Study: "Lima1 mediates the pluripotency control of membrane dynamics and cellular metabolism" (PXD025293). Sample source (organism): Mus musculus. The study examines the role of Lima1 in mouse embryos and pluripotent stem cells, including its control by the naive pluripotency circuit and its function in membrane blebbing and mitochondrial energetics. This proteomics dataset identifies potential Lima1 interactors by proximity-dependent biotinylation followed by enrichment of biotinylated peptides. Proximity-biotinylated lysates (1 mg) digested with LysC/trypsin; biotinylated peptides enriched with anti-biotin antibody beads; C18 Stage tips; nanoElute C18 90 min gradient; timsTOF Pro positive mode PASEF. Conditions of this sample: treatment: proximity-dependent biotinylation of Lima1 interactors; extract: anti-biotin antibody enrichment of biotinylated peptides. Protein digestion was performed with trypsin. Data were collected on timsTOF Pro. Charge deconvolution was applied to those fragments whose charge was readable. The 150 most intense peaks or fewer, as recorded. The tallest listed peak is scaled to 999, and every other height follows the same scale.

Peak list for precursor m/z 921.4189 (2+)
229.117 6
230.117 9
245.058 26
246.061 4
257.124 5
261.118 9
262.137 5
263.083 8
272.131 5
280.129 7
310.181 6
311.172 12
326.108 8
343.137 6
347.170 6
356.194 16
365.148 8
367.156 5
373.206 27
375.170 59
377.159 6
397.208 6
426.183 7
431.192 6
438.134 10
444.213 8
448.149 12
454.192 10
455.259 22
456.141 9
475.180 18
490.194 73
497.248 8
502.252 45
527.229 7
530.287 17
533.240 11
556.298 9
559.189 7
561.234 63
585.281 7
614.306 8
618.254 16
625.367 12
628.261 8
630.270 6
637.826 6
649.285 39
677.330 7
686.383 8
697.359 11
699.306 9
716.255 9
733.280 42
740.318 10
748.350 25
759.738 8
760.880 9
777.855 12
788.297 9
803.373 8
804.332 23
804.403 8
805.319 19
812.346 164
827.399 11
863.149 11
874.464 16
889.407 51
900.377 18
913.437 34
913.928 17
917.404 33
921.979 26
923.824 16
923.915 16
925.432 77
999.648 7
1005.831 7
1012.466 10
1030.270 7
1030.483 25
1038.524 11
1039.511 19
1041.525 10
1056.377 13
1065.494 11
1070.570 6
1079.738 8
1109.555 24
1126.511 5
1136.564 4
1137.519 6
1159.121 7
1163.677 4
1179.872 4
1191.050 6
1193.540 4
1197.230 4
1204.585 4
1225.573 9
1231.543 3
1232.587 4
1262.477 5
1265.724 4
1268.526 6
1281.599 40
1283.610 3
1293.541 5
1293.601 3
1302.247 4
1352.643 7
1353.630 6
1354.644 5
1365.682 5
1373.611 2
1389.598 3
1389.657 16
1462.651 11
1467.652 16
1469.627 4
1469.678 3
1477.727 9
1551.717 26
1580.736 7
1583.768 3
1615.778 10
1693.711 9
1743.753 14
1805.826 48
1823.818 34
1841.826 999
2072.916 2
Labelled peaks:
  373.21 y3+ +PEK
  502.25 y4+ +E
  649.29 y5+ +M(ox)
  812.35 y6+ +Y
  925.43 y7+ +I
  1038.52 y8+ +L
  1109.56 y9+ +A
  1281.60 y11+ +GD
  1352.64 y12+ +A
  1467.65 y13+ +D
  1580.74 y14+ +I
  375.17 b3+ +NM(ox)I
  490.19 b4+ +D
  561.23 b5+ +A
  618.25 b6+ +G
  733.28 b7+ +D
  917.40 b9+ +AL
  1030.48 b10+ +I
  1193.54 b11+ +Y
  1469.63 b13+ +M(ox)E
  748.35 y6-CH4SO+
  245.06 b2-NH3+
  311.17 b3-CH4SO+
  716.26 b7-NH3+
  740.32 b8-CH4SO+
  900.38 b9-NH3+
  1012.47 b10-H2O+
  347.17 a3+
  533.24 a5+
  889.41 a9+
  1841.83 parent+
  246.06 b2-NH3+ M+1
Top candidate: NM(ox)IDAGDALIYM(ox)EPEK
ID confidence: very strong, 99%
Mods: oxidation on M2 and oxidation on M12 | Molecular formula: C78H124N18O29S2 | Theoretical neutral mass: 1840.8223 Da | Precursor error: +0.5 ppm | Matched intensity: 67% | Cleavages seen: 12 of 15 | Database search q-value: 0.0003 | From protein: Leucine--tRNA ligase, cytoplasmic (Lars1, Q8BMJ2) | Position in protein: 499-514 | Observed mass: 1840.823 Da | Order not shown by the fragments: N1-M2, P14-K16